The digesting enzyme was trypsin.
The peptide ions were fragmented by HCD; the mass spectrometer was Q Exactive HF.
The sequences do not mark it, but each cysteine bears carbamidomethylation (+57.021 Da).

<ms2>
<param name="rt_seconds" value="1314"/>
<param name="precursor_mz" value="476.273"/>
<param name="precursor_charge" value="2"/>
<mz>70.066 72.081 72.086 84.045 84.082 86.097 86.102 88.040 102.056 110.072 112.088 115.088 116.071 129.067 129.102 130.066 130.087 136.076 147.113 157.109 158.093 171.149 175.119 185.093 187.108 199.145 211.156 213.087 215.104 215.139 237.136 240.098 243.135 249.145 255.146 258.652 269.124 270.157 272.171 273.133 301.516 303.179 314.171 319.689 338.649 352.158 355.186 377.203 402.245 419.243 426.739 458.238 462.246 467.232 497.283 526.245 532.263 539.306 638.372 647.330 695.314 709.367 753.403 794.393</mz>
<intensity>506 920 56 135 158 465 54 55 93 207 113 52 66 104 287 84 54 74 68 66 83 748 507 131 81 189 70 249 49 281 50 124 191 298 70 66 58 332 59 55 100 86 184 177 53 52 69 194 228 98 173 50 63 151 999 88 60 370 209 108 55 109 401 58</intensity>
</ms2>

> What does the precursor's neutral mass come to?
950.531 Da, where the mass equals 2 times (m/z − 1.00728).

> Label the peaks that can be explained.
[(175.119, "y1"), (303.179, "y2"), (402.245, "y3"), (539.306, "y4"), (270.157, "y4++"), (638.372, "y5"), (319.689, "y5++"), (753.403, "y6"), (377.203, "y6++"), (426.739, "y7++"), (199.145, "b2"), (314.171, "b3"), (157.109, "y1-H2O"), (158.093, "y1-NH3"), (171.149, "a2"), (187.108, "int VD-CO"), (215.104, "int VD"), (237.136, "int VH"), (72.081, "V immonium"), (84.045, "Q-NH3 immonium"), (88.040, "D immonium"), (110.072, "H immonium"), (112.088, "R-NH3 immonium")]

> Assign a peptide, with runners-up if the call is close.
VVDVHVQR
Certainty: very high, 99%

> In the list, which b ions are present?
b2 and b3.

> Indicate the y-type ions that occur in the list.
y1, y2, y3, y4, y5, y6 and y7.